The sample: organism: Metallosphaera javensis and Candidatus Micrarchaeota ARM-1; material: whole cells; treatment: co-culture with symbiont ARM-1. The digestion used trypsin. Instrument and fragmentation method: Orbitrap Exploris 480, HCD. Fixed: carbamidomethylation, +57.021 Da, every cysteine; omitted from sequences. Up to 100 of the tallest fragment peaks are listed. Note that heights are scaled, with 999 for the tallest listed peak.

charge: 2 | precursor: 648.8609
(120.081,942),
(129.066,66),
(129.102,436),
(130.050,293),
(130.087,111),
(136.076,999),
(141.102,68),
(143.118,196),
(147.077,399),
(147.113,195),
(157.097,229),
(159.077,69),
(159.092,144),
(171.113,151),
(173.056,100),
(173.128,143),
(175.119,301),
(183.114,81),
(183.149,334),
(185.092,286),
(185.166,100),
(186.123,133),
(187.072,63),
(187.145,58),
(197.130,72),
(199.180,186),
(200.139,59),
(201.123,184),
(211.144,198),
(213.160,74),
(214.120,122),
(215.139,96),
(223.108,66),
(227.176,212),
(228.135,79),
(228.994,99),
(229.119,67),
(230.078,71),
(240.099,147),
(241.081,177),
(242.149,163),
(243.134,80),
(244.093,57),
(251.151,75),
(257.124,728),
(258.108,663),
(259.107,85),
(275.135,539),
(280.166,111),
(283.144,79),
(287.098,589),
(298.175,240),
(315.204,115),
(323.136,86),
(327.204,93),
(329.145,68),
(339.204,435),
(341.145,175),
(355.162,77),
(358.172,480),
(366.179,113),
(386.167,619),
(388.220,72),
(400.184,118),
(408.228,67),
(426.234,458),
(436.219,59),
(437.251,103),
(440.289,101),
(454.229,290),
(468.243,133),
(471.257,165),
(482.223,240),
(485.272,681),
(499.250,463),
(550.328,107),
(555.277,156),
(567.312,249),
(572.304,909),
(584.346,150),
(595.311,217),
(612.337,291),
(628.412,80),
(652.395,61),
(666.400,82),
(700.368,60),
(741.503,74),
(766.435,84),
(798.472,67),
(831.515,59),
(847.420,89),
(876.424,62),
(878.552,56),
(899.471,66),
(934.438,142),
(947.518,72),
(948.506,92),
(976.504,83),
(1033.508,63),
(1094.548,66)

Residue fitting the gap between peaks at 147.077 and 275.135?
The residue matching the gap of 128.058 is glutamine (Q), residue mass 128.059.

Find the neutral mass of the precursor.
1295.707 Da, the result of (m/z minus 1.00728) times 2.

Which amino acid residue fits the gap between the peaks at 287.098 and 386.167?
With a residue mass of 99.068, valine (V) matches the gap of 99.069.

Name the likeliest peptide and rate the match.
GDNVILISPIQQ
Est. probability: 99%

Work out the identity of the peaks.
y1 +Q at 147.077, y2 +Q at 275.135, y3 +I at 388.220, y4 +P at 485.272, y5 +S at 572.304, y7 +LI at 798.472, b2 +GD at 173.056, b3 +N at 287.098, b4 +V at 386.167, b5 +I at 499.250, b6 +L at 612.337, y1-H2O at 129.066, y1-NH3 at 130.050, y2-H2O at 257.124, y2-NH3 at 258.108, y4-NH3 at 468.243, y5-NH3 at 555.277, b5-NH3 at 482.223, b6-NH3 at 595.311, a3 at 259.107, a4 at 358.172, a5 at 471.257, int(ISP-H2O) at 280.166, int(ISP) at 298.175, int(NVI) at 327.204, int(DNV) at 329.145, int(PIQ) at 339.204, int(SPIQ) at 426.234, int(NVIL) at 440.289

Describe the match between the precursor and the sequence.
By calculation the m/z is 648.8615, which means an error of -1.0 ppm.

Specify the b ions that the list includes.
b2, b3, b4, b5 and b6.